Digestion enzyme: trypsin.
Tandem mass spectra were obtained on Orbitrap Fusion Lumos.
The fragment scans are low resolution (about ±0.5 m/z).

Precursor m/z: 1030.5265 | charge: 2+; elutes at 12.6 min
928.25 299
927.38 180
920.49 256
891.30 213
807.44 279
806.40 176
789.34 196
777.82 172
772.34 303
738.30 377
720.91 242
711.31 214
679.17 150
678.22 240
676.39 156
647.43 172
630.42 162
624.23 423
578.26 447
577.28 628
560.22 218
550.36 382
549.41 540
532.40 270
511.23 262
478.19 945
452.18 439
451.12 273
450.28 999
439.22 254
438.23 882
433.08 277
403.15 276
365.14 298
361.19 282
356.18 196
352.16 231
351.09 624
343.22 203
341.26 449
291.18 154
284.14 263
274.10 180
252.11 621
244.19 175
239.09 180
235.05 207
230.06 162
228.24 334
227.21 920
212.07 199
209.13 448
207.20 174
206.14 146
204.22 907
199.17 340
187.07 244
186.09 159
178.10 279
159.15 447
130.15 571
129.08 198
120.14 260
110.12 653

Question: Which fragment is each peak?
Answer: y2 = 204.22, y3 = 351.09, y4 = 438.23, y5 = 624.23, y6 = 711.31, y8 = 927.38, b2 = 227.21, b3 = 341.26, b4 = 478.19, b5 = 577.28, b6 = 678.22, b7 = 806.40, y1-18 = 129.08, y2-18 = 186.09, y2-17 = 187.07, b2-18 = 209.13, b5-17 = 560.22, b7-17 = 789.34, a2 = 199.17, immonium H = 110.12, immonium F = 120.14, immonium W = 159.15, y4 13C = 439.22

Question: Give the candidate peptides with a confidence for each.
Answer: LLNHVTQLVDSESWSFGK - 99%

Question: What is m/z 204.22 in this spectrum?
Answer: m/z 204.22 corresponds to y2, i.e. the last 2 residues (GK), charge 1+.

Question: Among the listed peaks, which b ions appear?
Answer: b2, b3, b4, b5, b6 and b7.

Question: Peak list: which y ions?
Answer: y2, y3, y4, y5, y6 and y8.